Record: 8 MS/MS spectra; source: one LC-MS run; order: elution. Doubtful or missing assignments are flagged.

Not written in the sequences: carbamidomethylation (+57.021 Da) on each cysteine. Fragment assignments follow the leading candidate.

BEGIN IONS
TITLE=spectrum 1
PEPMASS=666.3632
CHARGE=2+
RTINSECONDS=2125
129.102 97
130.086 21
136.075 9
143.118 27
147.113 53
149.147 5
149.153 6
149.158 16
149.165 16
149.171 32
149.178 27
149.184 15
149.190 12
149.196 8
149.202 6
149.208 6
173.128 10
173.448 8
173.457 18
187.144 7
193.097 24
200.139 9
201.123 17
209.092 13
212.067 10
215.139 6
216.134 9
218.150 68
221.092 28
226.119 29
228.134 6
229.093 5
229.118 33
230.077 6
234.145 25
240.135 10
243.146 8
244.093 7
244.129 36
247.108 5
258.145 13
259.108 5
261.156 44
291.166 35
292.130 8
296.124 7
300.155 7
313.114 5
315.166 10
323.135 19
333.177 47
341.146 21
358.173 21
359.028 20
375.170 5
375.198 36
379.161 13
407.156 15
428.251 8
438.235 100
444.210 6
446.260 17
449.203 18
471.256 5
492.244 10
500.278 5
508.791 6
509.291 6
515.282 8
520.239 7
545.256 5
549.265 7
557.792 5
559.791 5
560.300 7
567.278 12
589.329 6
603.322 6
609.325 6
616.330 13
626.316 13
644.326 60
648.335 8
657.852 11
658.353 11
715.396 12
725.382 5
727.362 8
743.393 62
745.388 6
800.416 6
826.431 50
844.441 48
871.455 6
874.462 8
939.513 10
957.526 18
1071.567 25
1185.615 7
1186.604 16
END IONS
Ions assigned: nothing assigned
Top hit: unidentified
Observed mass: 1330.712 Da

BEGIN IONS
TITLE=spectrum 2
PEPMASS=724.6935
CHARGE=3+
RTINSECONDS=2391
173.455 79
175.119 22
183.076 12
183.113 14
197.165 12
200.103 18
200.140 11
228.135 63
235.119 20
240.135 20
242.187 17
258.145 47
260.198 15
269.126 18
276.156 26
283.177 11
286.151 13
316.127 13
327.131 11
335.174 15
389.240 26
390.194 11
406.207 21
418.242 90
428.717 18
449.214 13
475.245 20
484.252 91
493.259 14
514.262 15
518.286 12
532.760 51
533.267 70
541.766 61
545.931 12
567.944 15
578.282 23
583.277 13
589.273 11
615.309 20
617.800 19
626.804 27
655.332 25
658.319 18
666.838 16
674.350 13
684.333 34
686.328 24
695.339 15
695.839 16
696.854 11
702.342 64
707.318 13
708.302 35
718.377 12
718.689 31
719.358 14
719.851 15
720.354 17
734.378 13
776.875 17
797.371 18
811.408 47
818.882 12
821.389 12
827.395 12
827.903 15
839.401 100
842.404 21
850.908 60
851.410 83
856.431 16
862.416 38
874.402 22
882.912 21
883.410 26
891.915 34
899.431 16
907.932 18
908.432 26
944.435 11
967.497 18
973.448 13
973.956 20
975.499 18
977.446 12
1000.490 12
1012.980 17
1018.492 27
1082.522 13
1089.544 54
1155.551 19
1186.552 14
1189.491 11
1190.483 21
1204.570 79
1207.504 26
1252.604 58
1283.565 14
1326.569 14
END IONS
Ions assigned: 839.401 b7, 484.252 b8(2+), 1204.570 y10, 533.267 b9-H2O(2+) M+1, 702.342 b6, 228.135 int(NI), 541.766 b9(2+), 1089.544 y9, 532.760 b9-H2O(2+), 811.408 a7, 258.145 y2-H2O, 862.416 y7, 684.333 b6-H2O, 891.915 b15(2+), 718.689 parent-NH3(3+), 276.156 y2, 883.410 b15-NH3(2+), 389.240 y3, 655.332 b11(2+), 882.912 b15-H2O(2+), 475.245 b8-H2O(2+), 615.309 b5, 269.126 b2-NH3, 967.497 b8, 658.319 y11-NH3(2+), 975.499 y8, 720.354 b12(2+) M+1, 776.875 b13(2+), 1012.980 b17(2+), 666.838 y11(2+), 827.903 b14(2+) M+1, 514.262 b4, 719.851 b12(2+), 1186.552 y10-H2O, 1082.522 b9, 674.350 a6, 286.151 b2, 518.286 y4, 818.882 b14-NH3(2+), 827.395 b14(2+), 821.389 b7-H2O, 200.140 int(NI-CO)
Top hit: ERVETSHKN[Deamidated]NIENTELEK isolated at M+1, probability 0.90
Formula: C89H147N27O36 | Calculated mass: 2170.0502 Da | Share of listed intensity explained: 51% | Bond coverage: 15 of 17 | Protein match: R3H domain protein (HMPREF0397_1504, D5RE69) | Protein positions: 89-106 | Taxon: Fusobacterium nucleatum | Observed mass: 2171.059 Da (M+1 peak)

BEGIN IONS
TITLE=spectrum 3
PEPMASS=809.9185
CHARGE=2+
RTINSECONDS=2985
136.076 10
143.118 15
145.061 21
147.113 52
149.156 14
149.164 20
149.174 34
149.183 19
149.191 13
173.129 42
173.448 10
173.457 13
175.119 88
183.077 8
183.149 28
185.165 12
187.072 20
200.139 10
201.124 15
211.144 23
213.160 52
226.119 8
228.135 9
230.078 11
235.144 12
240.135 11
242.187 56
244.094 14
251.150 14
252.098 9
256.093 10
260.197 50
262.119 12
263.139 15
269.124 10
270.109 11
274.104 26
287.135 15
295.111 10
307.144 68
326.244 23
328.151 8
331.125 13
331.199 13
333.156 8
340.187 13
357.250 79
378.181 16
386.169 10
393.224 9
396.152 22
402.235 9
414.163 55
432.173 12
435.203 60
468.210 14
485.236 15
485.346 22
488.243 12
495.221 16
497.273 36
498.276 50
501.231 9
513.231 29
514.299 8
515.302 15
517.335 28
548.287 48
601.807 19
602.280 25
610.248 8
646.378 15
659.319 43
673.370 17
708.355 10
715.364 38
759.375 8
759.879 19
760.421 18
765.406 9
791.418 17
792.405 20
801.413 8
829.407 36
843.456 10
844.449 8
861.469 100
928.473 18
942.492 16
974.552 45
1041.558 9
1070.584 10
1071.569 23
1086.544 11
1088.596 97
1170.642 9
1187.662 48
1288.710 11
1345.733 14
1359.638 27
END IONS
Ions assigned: 861.469 y7, 1088.596 y9, 242.187 y2-H2O, 414.163 b5-H2O, 147.113 y1, 260.197 y2, 1187.662 y10, 974.552 y8, 513.231 b6-H2O, 517.335 y4, 1359.638 b13, 274.104 b3, 1071.569 y9-NH3, 145.061 b2, 760.421 y6, 673.370 y12(2+), 646.378 y5, 1345.733 y12, 244.094 int(GEG), 331.125 b4, 432.173 b5, 1288.710 y11, 256.093 b3-H2O, 1070.584 y9-H2O, 843.456 y7-H2O, 501.231 int(NEK[Methyl]D), 1170.642 y10-NH3, 844.449 y7-NH3
Top hit: SGEGTVNITNEK[Methyl]DIK, probability 0.80 / SGEGTVNITNEKD[Methyl]IK, probability 0.10
Protein match: Outer membrane autotransporter barrel domain protein (HMPREF0397_1639, D5REK4) | Protein positions: 1127-1141 | Taxon: Fusobacterium nucleatum | Observed mass: 1617.822 Da

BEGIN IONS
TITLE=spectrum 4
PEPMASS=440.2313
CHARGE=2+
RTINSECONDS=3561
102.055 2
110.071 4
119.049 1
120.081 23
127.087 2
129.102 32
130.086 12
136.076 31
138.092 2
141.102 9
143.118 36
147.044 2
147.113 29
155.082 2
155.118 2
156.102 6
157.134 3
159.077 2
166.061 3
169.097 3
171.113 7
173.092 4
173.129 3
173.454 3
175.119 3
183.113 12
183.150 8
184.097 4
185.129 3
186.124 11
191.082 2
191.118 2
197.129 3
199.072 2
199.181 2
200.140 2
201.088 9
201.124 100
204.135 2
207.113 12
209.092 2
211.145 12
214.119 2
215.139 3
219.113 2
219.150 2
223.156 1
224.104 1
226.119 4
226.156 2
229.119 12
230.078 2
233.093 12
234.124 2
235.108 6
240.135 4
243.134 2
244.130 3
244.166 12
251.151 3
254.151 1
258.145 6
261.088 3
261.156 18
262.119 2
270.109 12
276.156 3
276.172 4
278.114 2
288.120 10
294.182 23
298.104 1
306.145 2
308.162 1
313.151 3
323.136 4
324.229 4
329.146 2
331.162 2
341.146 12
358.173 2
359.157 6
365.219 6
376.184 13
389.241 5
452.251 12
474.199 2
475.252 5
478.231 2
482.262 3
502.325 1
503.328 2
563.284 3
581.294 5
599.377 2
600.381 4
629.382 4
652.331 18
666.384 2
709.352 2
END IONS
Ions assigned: 143.118 a2, 129.102 y1-H2O, 147.113 y1, 120.081 Imm-F, 261.156 y2, 376.184 y3, 130.086 y1-NH3, 171.113 b2, 258.145 b3, 359.157 y3-NH3, 475.252 y4, 240.135 b3-H2O, 244.130 y2-NH3, 329.146 int(VN[Deamidated]N), 709.352 y6, 358.173 y3-H2O
Top hit: GLSFVN[Deamidated]NK, probability 0.95
Formula: C39H62N10O13 | Calculated mass: 878.4498 Da | Share of listed intensity explained: 29% | Bond coverage: 6 of 7 | Protein match: Glucose-6-phosphate isomerase (pgi, Q8RHH5) | Protein positions: 355-362 | Taxon: Fusobacterium nucleatum | Observed mass: 878.448 Da

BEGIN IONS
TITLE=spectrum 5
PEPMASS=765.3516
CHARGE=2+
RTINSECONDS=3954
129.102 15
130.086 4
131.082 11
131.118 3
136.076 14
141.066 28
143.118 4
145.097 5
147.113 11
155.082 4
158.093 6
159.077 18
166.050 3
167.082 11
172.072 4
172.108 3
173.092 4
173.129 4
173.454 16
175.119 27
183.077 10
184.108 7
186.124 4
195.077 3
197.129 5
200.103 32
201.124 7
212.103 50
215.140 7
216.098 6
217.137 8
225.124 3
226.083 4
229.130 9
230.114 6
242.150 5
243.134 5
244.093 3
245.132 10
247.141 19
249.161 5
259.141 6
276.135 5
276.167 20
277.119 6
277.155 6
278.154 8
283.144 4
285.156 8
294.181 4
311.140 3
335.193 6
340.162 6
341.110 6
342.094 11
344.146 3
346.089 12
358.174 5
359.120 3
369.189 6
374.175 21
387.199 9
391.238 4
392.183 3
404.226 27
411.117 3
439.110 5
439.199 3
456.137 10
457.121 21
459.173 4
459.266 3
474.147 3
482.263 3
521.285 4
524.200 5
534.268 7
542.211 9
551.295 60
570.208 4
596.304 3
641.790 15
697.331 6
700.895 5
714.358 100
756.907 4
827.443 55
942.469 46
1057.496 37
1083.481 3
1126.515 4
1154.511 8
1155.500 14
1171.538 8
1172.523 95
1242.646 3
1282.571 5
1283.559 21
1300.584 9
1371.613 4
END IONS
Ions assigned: 714.358 y5, 1172.523 y9, 551.295 y4, 827.443 y6, 212.103 b3-H2O, 942.469 y7, 1057.496 y8, 200.103 int(AQ), 141.066 b2-H2O, 404.226 y3, 175.119 y1, 1283.559 y10-NH3, 276.167 y2, 159.077 b2, 641.790 y10-H2O(2+), 136.076 Imm-Y, 1155.500 y9-NH3, 346.089 int(N[Deamidated]DD), 131.082 a2, 1300.584 y10, 387.199 y3-NH3, 1154.511 y9-H2O, 534.268 y4-NH3, 158.093 y1-NH3, 259.141 y2-NH3, 340.162 b4-H2O, 277.155 int(IY), 230.114 b3, 697.331 y5-NH3, 216.098 int(QN[Deamidated]-CO), 1282.571 y10-H2O, 276.135 int(FQ), 249.161 int(IY-CO), 145.097 int(TA-CO), 358.174 b4, 283.144 int(YF-CO), 459.173 int(N[Deamidated]DDI), 1371.613 y11, 173.092 int(TA), 155.082 int(TA-H2O), 244.093 int(QN[Deamidated]), 344.146 int(DDI), 172.108 int(AQ-CO), 392.183 int(DIY), 474.147 int(QN[Deamidated]DD), 439.199 int(YFQ), 359.120 int(QN[Deamidated]D), 311.140 int(YF)
Top hit: GTAQN[Deamidated]DDIYFQTR, probability 0.99
Formula: C65H96N18O25 | Calculated mass: 1528.6794 Da | Share of listed intensity explained: 70% | Bond coverage: 11 of 12 | Protein match: Pyruvate synthase (nifJ, D5RDA3) | Protein positions: 219-231 | Taxon: Fusobacterium nucleatum | Observed mass: 1528.689 Da

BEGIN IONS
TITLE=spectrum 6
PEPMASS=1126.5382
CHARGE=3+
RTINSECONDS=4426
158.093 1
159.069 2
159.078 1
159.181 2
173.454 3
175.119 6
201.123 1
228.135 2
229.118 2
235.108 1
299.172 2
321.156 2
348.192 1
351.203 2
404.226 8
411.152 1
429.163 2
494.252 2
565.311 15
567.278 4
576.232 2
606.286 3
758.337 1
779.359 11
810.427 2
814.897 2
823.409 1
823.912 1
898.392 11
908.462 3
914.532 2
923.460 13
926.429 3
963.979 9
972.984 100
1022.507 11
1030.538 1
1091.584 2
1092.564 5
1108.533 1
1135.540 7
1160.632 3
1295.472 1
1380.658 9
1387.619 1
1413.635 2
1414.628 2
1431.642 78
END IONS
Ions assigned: 175.119 y1, 158.093 y1-NH3, 348.192 b3, 235.108 b2
Top hit: AYIDSFKFINSFEDDN[Deamidated]YIYWLDINSKR, probability 0.10 / AYIDSFKFIN[Deamidated]SFEDDNYIYWLDINSKR, probability 0.10 / AYIDSFKFINSFEDDNYIYWLDIN[Deamidated]SKR, probability 0.05
Observed mass: 3376.593 Da

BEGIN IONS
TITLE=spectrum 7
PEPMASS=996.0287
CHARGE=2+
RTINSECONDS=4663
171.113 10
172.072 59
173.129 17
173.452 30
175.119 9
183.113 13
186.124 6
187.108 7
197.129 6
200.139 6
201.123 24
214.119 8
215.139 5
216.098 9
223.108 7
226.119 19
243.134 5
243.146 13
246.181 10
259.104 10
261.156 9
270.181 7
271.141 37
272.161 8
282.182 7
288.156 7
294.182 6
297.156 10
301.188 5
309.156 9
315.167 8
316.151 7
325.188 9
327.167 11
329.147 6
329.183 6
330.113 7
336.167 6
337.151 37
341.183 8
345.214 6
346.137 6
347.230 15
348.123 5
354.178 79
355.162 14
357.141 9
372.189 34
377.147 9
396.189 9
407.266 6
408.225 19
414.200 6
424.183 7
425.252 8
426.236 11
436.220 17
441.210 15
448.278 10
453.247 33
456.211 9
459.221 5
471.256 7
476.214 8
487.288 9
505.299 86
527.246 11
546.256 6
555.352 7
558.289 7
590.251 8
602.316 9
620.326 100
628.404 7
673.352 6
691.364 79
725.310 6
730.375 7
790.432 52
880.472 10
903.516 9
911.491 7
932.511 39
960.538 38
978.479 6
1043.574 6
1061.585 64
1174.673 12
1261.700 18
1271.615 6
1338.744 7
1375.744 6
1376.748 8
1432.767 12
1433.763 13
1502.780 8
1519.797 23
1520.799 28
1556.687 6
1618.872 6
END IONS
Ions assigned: 620.326 y6, 505.299 y5, 691.364 y7, 354.178 b4-H2O, 1061.585 y11, 172.072 b2, 790.432 y8, 960.538 y10, 271.141 b3, 372.189 b4, 453.247 b5-H2O, 1520.799 y16 M+1, 201.123 int(VT), 1519.797 y16, 1261.700 y13, 173.129 int(VT-CO), 347.230 y3, 355.162 b4-NH3, 1433.763 y15 M+1, 183.113 int(VT-H2O), 243.146 a3, 1432.767 y15, 1174.673 y12, 171.113 int(GI), 246.181 y2, 448.278 y4, 259.104 int(SGN), 297.156 int(NVT-H2O), 903.516 y9, 602.316 y6-H2O, 487.288 y5-H2O, 1376.748 y14 M+1, 272.161 int(ITG), 214.119 int(NV), 1502.780 y16-NH3, 315.167 int(NVT), 270.181 int(GIV), 471.256 b5, 187.108 int(VS), 558.289 b6, 288.156 int(TVS), 1375.744 y14, 1043.574 y11-H2O, 673.352 y7-H2O, 1618.872 y17, 346.137 int(SGNS), 186.124 int(NV-CO), 197.129 int(IT-H2O), 215.139 int(IT)
Top hit: GNVTVSGNSITGIVAN[Deamidated]GTTVK isolated at M+1, probability 0.90
Formula: C83H144N24O32 | Calculated mass: 1989.0378 Da | Share of listed intensity explained: 68% | Bond coverage: 18 of 20 | Protein match: Fusobacterium outer membrane protein family (HMPREF0397_1154, D5RD69) | Protein positions: 609-629 | Taxon: Fusobacterium nucleatum | Observed mass: 1990.043 Da (M+1 peak)

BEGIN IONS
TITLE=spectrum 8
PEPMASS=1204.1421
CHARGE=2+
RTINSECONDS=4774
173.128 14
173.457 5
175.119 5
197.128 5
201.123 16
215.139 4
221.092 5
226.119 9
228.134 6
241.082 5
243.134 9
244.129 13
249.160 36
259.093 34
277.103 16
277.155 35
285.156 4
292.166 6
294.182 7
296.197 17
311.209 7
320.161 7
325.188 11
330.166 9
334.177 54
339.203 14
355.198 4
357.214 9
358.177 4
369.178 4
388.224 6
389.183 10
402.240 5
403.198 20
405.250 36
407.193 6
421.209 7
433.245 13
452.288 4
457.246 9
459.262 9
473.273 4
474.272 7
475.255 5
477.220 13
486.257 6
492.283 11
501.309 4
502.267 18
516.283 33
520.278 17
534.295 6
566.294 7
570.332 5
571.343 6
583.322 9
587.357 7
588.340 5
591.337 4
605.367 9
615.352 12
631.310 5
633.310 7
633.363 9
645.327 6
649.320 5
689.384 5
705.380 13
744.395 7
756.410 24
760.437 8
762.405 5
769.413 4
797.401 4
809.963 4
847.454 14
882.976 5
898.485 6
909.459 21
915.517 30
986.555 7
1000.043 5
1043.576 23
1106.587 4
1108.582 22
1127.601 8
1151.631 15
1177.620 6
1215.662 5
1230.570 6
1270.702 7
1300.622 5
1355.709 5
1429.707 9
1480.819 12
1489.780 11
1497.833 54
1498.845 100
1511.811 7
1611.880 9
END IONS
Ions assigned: 249.160 a2, 405.250 b3, 277.155 b2, 1043.576 b9-H2O, 502.267 b4-H2O, 520.278 b4, 847.454 b7, 615.352 b5-H2O, 492.283 a4, 605.367 a5, 633.363 b5, 1127.601 y10-H2O, 175.119 y1
Top hit: IYKDIVDTIAEKGIWSEGNVR isolated at M+1, probability 0.50
Observed mass: 2406.270 Da (M+1 peak)

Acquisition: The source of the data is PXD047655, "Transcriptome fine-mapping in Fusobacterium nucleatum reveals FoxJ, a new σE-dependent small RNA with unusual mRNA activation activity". The sample was taken from Fusobacterium nucleatum subsp. nucleatum ATCC 23726. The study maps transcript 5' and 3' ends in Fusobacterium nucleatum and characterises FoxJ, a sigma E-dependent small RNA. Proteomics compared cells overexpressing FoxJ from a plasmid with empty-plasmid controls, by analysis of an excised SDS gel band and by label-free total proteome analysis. Experimental condition: strain: ATCC 23726; material: cells; genome: NZ_CP028109.1. The digesting enzyme was trypsin. The measurements used Orbitrap Fusion as the mass spectrometer and HCD for fragmentation.